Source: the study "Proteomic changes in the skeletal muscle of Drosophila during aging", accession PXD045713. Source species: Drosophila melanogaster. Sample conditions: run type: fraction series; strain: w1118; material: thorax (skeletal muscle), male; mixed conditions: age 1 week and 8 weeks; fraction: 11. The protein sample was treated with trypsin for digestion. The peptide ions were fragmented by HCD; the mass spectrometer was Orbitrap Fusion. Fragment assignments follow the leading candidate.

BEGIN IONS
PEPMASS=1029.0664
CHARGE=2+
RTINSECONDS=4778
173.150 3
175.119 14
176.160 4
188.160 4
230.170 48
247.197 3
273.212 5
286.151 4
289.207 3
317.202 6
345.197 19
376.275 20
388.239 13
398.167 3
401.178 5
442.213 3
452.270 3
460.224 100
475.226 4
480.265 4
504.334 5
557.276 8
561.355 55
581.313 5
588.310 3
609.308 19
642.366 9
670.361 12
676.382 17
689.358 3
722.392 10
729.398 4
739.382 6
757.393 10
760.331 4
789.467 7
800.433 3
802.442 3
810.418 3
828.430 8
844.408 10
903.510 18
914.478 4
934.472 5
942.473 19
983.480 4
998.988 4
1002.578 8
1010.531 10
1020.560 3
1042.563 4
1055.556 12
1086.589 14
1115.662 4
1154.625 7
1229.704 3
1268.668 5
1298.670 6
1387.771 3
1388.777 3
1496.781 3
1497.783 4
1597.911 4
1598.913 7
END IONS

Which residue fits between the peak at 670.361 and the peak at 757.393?
The two peaks differ by 87.032; this matches serine (S), residue mass 87.032.

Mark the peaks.
- y1 +K[+229.1629], 376.275
- y2 +Q, 504.334
- y3 +G, 561.355
- y4 +D, 676.382
- y5 +I, 789.467
- y6 +N, 903.510
- y7 +V, 1002.578
- y8 +L, 1115.662
- y9 +N, 1229.704
- y11 +SA, 1387.771
- y13 +PL, 1597.911
- b1 +[+229.1629]-D, 345.197
- b2 +D, 460.224
- b3 +P, 557.276
- b4 +L, 670.361
- b5 +S, 757.393
- b6 +A, 828.430
- b7 +N, 942.473
- b8 +L, 1055.556
- b9 +V, 1154.625
- b10 +N, 1268.668
- b12 +ID, 1496.781
- y10-NH3²⁺, 642.366
- b2-H2O, 442.213
- b5-H2O, 739.382
- b6-H2O, 810.418
- a1, 317.202
- a5, 729.398
- a6, 800.433
- a7, 914.478
- p-NH3²⁺, 1020.560
- tag ion, 230.170
- y11 13C, 1388.777
- b12 13C, 1497.783
- y13 13C, 1598.913

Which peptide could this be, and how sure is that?
[+229.1629]-DDPLSANLVNIDGQK[+229.1629] (prob. 0.99)

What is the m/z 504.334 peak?
The signal at m/z 504.334 is annotated y2: the last 2 residues (QK), charge 1+.